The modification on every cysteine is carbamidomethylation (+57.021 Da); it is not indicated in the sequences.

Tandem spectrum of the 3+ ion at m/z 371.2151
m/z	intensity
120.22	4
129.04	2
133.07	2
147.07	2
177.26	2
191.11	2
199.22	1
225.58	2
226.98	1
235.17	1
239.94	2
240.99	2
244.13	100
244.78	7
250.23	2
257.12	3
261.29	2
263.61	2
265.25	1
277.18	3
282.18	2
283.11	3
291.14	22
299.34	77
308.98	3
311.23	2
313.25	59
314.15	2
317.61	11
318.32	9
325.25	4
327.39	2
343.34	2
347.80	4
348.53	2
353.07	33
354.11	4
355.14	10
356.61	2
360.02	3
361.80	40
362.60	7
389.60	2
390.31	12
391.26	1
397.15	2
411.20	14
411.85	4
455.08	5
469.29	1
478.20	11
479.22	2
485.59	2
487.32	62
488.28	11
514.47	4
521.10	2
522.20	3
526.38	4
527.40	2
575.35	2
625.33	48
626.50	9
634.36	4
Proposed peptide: AAHVVFPVSGK, 99%
Source protein: Trans sialidase, putative (Tb05.29K2.440, Q57VW9)
Residues: 511-521
Species: Trypanosoma brucei
Marked peaks: Imm-F at 120.22, y5^2 at 244.13, y3 at 291.14, b6^2 at 313.25, y6^2 at 317.61, b7^2 at 361.80, y4 at 390.31, y4 iso1 at 391.26, b8^2 at 411.20, b5 at 478.20, b5 iso1 at 479.22, y5 at 487.32, y5 iso1 at 488.28, b6 at 625.33, b6 iso1 at 626.50, y6 at 634.36

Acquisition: Taxonomy: Trypanosoma brucei. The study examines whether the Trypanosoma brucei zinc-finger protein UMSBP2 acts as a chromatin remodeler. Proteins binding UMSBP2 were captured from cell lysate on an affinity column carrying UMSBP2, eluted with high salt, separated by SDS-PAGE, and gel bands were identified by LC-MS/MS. Experimental condition: material: cell lysate; treatment: affinity pull-down with TbUMSBP2 bait; extract: high-salt eluate, SDS-PAGE gel band, tryptic digest. The digesting enzyme was trypsin. How were the spectra acquired? On LTQ Orbitrap, using CID. Expect fragment mass errors of up to 0.5 m/z.